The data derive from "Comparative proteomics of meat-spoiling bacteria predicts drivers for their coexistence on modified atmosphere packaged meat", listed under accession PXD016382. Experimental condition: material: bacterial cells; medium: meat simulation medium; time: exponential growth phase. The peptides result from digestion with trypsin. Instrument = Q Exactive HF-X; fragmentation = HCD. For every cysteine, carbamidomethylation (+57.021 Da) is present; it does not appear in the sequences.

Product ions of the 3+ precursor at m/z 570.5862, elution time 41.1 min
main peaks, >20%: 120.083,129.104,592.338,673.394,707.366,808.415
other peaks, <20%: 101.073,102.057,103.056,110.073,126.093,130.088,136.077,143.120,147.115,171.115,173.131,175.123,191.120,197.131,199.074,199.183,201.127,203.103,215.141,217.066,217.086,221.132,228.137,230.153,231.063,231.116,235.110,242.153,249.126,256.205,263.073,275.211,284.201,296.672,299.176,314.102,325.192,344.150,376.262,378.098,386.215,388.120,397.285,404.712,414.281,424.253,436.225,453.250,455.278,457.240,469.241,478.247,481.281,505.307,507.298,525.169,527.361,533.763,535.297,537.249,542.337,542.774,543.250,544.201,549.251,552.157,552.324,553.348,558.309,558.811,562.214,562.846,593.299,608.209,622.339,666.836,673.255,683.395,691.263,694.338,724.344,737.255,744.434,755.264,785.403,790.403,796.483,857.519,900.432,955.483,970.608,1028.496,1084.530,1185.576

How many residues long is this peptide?
The peptide is 14 residues long.

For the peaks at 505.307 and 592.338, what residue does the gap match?
Gap: 87.031 | Match: serine (S) | Residue mass: 87.032

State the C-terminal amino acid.
Lysine, symbol K.

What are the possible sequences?
#1 M[+15.9949]DDFTEFTDSETKK | confident

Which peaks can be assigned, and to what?
147.115 (y1) | 275.211 (y2) | 376.262 (y3) | 505.307 (y4) | 592.338 (y5) | 296.672 (y5++) | 707.366 (y6) | 808.415 (y7) | 404.712 (y7++) | 955.483 (y8) | 478.247 (y8++) | 1084.530 (y9) | 542.774 (y9++) | 1185.576 (y10) | 593.299 (y10++) | 666.836 (y11++) | 724.344 (y12++) | 263.073 (b2) | 378.098 (b3) | 525.169 (b4) | 755.264 (b6) | 129.104 (y1-H2O) | 130.088 (y1-NH3) | 790.403 (y7-H2O) | 469.241 (y8-H2O++) | 533.763 (y9-H2O++) | 199.074 (b2-CH4SO) | 314.102 (b3-CH4SO) | 608.209 (b5-H2O) | 691.263 (b6-CH4SO) | 737.255 (b6-H2O) | 549.251 (precursor-CH4SO+++) | 102.057 (imm(E)) | 120.083 (imm(F))
Likely interfering peptide: LGADYGINYR (2+), giving 171.115 (b2) | 175.123 (y1) | 242.153 (b3) | 622.339 (y5) | 785.403 (y6) | 900.432 (y7) | 1028.496 (y9)